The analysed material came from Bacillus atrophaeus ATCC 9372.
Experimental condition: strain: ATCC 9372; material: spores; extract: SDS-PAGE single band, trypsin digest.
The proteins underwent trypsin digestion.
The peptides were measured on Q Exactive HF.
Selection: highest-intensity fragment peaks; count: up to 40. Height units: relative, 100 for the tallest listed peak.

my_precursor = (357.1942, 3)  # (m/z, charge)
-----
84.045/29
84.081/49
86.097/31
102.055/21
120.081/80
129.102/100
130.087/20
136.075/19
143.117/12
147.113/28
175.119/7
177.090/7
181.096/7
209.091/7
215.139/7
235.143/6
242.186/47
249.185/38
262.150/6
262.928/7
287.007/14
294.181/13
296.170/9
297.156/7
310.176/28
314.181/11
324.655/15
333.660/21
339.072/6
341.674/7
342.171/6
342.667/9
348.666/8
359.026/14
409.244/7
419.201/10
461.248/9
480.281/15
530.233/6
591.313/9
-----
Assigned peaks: y1 (147.113), y2 (310.176), y3 (409.244), y4 (480.281), b3 (314.181), b4 (461.248), y1-H2O (129.102), y1-NH3 (130.087), y5-H2O (591.313), b3-H2O (296.170), b3-NH3 (297.156), imm. E-H2O (84.045), imm. K-NH3 (84.081), imm. E (102.055), imm. F (120.081), imm. Y (136.075)
Best match: KNAFEAVYK (confidence 99%)
Modified residues: none
Elemental formula: C50H76N12O14
Monoisotopic mass: 1068.5604 Da
Precursor error: +0.4 ppm
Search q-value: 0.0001
Neutral mass: 1068.561 Da
Residues the ladder does not order: K1-A3